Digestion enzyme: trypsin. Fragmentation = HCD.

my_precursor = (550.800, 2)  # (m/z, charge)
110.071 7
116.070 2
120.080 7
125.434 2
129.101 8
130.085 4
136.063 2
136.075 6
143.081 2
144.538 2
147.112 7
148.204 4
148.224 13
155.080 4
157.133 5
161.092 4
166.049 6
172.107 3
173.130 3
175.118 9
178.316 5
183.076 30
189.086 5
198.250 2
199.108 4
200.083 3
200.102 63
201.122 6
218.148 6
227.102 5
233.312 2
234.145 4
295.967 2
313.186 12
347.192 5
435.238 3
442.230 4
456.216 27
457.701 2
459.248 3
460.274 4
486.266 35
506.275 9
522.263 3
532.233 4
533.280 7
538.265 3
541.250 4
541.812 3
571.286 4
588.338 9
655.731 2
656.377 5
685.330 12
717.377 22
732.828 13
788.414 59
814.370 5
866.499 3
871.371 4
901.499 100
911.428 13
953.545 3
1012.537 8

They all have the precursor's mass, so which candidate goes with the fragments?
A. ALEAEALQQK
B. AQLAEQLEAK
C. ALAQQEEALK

Which one? B, AQLAEQLEAK.

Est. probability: 99%
Fragment assignments: 129.101 = y1-H2O; 130.085 = y1-NH3; 147.112 = y1; 172.107 = a2; 183.076 = b2-NH3; 200.102 = b2; 201.122 = y2-NH3; 218.148 = y2; 313.186 = b3; 347.192 = y3; 442.230 = int. QLAE; 460.274 = y4; 506.275 = y9-H2O++; 588.338 = y5; 717.377 = y6; 788.414 = y7; 901.499 = y8; 1012.537 = y9-NH3